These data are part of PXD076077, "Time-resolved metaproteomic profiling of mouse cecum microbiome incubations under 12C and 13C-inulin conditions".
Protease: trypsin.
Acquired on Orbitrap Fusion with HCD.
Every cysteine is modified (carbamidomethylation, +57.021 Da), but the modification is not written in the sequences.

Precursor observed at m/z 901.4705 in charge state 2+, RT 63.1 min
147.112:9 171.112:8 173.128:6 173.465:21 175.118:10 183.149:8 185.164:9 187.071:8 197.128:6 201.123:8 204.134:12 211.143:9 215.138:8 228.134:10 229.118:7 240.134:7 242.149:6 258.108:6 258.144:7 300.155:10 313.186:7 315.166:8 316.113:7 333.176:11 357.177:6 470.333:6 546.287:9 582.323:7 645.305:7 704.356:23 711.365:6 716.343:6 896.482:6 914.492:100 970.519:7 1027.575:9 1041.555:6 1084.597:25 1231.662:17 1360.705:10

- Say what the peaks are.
  - y1+ +K, 147.112
- y2+ +G, 204.134
- y3+ +E, 333.176
- y5+ +NV, 546.287
- y7+ +GT, 704.356
- y9+ +PI, 914.492
- y10+ +L, 1027.575
- y11+ +G, 1084.597
- y12+ +F, 1231.662
- y13+ +E, 1360.705
- b4+, 313.186
- y3-H2O+, 315.166
- y9-H2O+, 896.482
- internal LG, 171.112
- internal LP-CO, 183.149
- internal GE, 187.071
- internal VE-CO, 201.123
- internal LP, 211.143
- internal VE, 229.118
- internal ALG, 242.149
- internal LGE, 300.155
- internal GEE, 316.113
- internal PIGTNV, 582.323

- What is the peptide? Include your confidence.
  AALGEEFGLPIGTNVEGK
Reliability: secure, 99%